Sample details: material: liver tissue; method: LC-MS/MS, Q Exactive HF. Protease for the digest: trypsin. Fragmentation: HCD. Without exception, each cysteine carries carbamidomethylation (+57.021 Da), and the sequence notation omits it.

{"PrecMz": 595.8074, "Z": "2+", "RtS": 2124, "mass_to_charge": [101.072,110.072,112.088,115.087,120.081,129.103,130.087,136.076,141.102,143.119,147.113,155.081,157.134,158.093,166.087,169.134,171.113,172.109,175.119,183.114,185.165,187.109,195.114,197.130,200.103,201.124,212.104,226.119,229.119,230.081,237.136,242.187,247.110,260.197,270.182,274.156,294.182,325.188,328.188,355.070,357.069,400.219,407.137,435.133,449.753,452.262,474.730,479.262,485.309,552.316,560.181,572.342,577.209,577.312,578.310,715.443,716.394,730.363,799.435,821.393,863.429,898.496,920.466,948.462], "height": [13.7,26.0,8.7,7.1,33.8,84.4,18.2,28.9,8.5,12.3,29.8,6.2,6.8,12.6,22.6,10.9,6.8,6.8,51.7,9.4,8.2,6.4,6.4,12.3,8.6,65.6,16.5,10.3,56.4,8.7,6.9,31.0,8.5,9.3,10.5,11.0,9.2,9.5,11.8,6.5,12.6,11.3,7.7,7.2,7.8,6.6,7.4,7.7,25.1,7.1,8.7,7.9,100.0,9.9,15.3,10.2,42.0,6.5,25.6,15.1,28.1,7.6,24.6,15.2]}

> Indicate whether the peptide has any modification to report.
Yes, the peptide is modified: oxidation on M4.

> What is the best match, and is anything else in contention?
* DLVM(+15.99)GSSPQLK	secure, 99%

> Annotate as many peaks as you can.
y1 at 147.113 | y2 at 260.197 | y4 at 485.309 | y5 at 572.342 | y7 at 716.394 | y8 at 863.429 | b2 at 229.119 | b3 at 328.188 | y1-18 at 129.103 | y1-17 at 130.087 | y2-18 at 242.187 | y8-64 at 799.435 | y9-64 at 898.496 | a2 at 201.124 | imm. Q at 101.072

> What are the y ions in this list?
y1, y2, y4, y5, y7 and y8.

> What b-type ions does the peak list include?
b2 and b3.